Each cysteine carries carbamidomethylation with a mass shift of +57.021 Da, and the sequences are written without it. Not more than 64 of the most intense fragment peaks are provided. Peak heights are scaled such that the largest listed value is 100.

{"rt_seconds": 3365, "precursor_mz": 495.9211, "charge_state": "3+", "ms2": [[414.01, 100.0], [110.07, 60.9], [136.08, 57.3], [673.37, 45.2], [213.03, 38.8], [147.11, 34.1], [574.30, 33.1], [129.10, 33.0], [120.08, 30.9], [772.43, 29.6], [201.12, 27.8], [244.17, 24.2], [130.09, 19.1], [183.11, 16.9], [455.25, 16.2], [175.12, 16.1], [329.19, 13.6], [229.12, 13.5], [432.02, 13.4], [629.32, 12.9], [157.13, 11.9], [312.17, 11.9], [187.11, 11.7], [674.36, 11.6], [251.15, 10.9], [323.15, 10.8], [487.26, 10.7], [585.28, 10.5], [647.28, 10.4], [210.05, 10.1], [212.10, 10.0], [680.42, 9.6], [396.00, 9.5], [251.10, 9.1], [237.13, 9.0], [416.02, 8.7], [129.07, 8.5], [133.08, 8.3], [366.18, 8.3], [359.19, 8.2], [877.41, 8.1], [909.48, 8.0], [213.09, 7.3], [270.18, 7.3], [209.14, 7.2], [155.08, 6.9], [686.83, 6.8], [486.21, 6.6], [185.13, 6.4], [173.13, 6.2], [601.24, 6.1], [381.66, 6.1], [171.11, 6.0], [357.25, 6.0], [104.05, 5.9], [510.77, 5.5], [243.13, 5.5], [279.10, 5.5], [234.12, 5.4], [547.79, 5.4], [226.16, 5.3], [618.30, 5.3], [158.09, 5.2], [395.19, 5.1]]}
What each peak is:
* 110.07 = H immonium
* 136.08 = Y immonium
* 158.09 = y1-NH3
* 175.12 = y1
* 201.12 = a2
* 229.12 = b2
* 312.17 = y3-NH3
* 323.15 = int GQH
* 329.19 = y3
* 455.25 = y9^2+
* 486.21 = int YGQH
* 487.26 = y5
* 510.77 = y10-NH3^2+
* 547.79 = y11^2+
* 574.30 = y6
* 629.32 = y12^2+
* 673.37 = y7
* 686.83 = y13^2+
* 772.43 = y8
* 909.48 = y9
Sequence: LDYGQHVVSGTPGR
P(correct): 99%
Mods: none
Calculated mass: 1484.7372 Da
Error: +2.9 ppm
Observed mass: 1484.741 Da

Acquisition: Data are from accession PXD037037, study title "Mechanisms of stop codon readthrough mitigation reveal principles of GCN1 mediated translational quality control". Organisms in this study: Caenorhabditis elegans and Homo sapiens. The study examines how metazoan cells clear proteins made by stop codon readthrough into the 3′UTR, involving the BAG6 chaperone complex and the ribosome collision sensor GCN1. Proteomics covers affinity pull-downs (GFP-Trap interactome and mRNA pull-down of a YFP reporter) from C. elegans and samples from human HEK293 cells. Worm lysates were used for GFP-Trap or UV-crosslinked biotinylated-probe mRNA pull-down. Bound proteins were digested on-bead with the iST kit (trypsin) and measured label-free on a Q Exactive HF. Proteins were proteolysed with trypsin. Recorded with HCD fragmentation (instrument: Q Exactive HF).